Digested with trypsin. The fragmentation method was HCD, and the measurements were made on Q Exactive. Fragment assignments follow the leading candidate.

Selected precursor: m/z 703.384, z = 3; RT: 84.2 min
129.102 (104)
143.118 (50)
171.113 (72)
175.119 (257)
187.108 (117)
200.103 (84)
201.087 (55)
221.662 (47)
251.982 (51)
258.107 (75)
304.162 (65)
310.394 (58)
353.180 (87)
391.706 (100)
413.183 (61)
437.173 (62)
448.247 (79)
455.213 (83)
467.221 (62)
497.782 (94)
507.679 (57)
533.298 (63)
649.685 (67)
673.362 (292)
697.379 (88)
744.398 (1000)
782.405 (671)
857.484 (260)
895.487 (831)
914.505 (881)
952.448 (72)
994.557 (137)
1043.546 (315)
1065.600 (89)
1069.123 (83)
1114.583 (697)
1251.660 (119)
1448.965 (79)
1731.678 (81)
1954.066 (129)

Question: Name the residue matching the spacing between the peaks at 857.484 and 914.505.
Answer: A difference of 57.021 is observed; it matches glycine (G), residue mass 57.021.

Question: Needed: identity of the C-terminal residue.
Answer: Arginine [R].

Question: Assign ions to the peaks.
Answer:
175.12  y1 +R
304.16  y2 +E
673.36  y5 +QQL
744.40  y6 +A
857.48  y7 +I
914.51  y8 +G
1043.55  y9 +E
1114.58  y10 +A
782.41  b7
391.71  b7++
895.49  b8 +L
448.25  b8++
994.56  b9 +V
497.78  b9++
1065.60  b10 +A
533.30  b10++
1251.66  b12 +EG
697.38  prec-H2O+++
143.12  internal-VA-CO
171.11  internal-VA
200.10  internal-AQ
201.09  internal-AE
258.11  internal-AEG
455.21  internal-PELD

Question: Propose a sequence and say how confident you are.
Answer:
1. KPELDAQLVAEGIAQQLER (99%)